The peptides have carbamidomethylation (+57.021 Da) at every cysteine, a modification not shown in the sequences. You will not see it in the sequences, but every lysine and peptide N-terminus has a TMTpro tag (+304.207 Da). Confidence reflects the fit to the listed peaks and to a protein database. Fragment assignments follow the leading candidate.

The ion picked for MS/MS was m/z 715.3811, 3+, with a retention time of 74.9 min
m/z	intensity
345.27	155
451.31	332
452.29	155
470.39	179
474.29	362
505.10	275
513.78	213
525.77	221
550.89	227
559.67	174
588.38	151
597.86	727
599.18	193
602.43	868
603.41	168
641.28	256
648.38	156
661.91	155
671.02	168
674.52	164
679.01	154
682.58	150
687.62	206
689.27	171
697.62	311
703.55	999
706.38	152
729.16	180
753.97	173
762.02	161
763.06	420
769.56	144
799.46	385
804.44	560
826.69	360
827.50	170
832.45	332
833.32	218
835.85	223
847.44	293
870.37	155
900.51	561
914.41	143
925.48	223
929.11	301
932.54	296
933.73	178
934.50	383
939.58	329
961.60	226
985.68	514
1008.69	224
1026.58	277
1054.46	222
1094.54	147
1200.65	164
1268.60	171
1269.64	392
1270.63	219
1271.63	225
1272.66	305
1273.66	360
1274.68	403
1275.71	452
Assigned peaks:
ion	m/z
y3	345.27
y4	474.29
b8-H2O++	597.86
y5	602.43
b9-H2O++	661.91
b9++	671.02
y6	703.55
b11-H2O++	763.06
b4	769.56
y7	804.44
b12++	835.85
y15++	847.44
b13++	900.51
b14++	929.11
y8	932.54
y8 M+1	933.73
b6	939.58
b15++	985.68
b7-H2O	1008.69
b7	1026.58
Top hit: M(ox)FIGGLSWQTTQEGLR - fairly high, 90%
Modified residues: oxidation on M1 | Formula: C89[13C]7H151N23[15N]2O28S | Theoretical neutral mass: 2143.1057 Da | Error: +7.4 ppm | Bonds covered: 12 of 15 | Protein: RNA-binding protein Musashi homolog 1 (MSI1, O43347) | Position in protein: 22-37 | Species: Homo sapiens

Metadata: Sample origin: Homo sapiens. Conditions of this sample: material: retina (macular punch inferior to fovea); mixed in multiplex: post-mortem interval 12 h and 18 h, 7 donors; fraction: high pH fraction 30% acetonitrile. Enzymatic digestion was performed using trypsin. The mass spectrometer used was Orbitrap Eclipse, with CID as the fragmentation method. Low-resolution MS/MS; allow 0.5 m/z on fragment masses.